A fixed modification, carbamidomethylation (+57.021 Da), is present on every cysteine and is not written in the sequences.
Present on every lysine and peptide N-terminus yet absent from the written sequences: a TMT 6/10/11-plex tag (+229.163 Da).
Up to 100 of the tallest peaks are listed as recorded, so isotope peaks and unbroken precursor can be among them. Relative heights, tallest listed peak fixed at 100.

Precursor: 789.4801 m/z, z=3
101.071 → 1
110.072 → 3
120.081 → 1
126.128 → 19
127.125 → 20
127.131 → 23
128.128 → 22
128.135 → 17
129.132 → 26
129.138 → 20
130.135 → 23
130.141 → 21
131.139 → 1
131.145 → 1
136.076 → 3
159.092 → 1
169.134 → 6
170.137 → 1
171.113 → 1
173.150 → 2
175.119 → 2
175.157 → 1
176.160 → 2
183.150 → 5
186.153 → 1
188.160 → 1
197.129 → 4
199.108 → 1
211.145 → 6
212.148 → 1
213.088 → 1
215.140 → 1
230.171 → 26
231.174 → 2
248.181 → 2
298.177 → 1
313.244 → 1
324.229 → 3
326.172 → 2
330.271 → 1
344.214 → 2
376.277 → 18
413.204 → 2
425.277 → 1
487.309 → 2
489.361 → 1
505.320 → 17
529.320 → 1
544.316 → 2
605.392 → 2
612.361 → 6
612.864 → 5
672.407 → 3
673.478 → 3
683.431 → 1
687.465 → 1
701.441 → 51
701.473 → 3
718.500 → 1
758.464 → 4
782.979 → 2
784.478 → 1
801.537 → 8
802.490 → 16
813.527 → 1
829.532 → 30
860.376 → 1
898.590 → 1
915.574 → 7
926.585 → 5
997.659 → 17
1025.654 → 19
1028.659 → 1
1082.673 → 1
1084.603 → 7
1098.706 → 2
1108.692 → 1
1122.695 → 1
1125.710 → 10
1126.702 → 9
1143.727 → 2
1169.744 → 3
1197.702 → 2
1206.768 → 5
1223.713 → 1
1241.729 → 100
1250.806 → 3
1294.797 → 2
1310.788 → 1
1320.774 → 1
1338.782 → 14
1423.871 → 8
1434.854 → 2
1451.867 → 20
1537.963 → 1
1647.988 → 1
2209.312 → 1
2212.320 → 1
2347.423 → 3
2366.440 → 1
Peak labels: y1 at 376.277 | y2 at 505.320 | y4 at 701.441 | y5 at 802.490 | y6 at 915.574 | y7 at 1028.659 | y8 at 1125.710 | b1 at 344.214 | b2 at 701.473 | b3 at 829.532 | b4 at 926.585 | b5 at 1025.654 | b7 at 1241.729 | b8 at 1338.782 | b9 at 1451.867 | b10²⁺ at 782.979 | y2-H2O at 487.309 | y4-H2O at 683.431 | y5-H2O at 784.478 | b6-H2O at 1108.692 | b7-H2O at 1223.713 | b7-H2O²⁺ at 612.361 | b8-H2O at 1320.774 | b11-H2O at 1647.988 | a2 at 673.478 | a3 at 801.537 | a4 at 898.590 | a5 at 997.659 | a8 at 1310.788 | a9 at 1423.871 | prec at 2366.440 | internal-PV-CO at 169.134 | internal-TP-CO at 171.113 | internal-PL-CO at 183.150 | internal-PV at 197.129 | internal-TP at 199.108 | internal-PL at 211.145 | internal-DP at 213.088 | internal-LT at 215.140 | internal-PVT at 298.177 | internal-PLL at 324.229 | internal-DPL at 326.172 | internal-PVTD at 413.204 | internal-PLLT at 425.277 | imm. Q at 101.071 | intact tag at 230.171 | tag reporter at 126.128 | tag reporter at 127.125 | tag reporter at 127.131 | tag reporter at 128.128 | tag reporter at 128.135 | tag reporter at 129.132 | tag reporter at 129.138 | tag reporter at 130.135 | tag reporter at 130.141 | tag reporter at 131.139 | tag reporter at 131.145 | internal-PV-CO iso1 at 170.137 | internal-PL iso1 at 212.148 | intact tag iso1 at 231.174 | b7-H2O²⁺ iso1 at 612.864
Putative peptide: NKQPVTDPLLTPVEK
ID confidence: almost certain
Chemical formula: C99[13C]12H187N22[15N]3O30
Theoretical neutral mass: 2365.4189 Da
Intensity explained: 88%
Taxon: Homo sapiens
Measured neutral mass: 2365.418 Da
Order taken from the database: T6-D7, P12-V13

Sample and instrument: The biological source of the sample is Homo sapiens. Sample conditions: strain: iPSC line with NKX2-1 GFP and SFTPC tdTomato reporters; material: iPSC-derived alveolar epithelial type 2 cells; genotype: doxycycline-inducible KRAS G12D in AAVS1; extract: whole proteome; tmt mix: doxycycline vs vehicle. The enzyme used for digestion was trypsin. The experiment used Q Exactive HF-X as its mass spectrometer. Charge deconvolution was applied to those fragments whose charge was readable.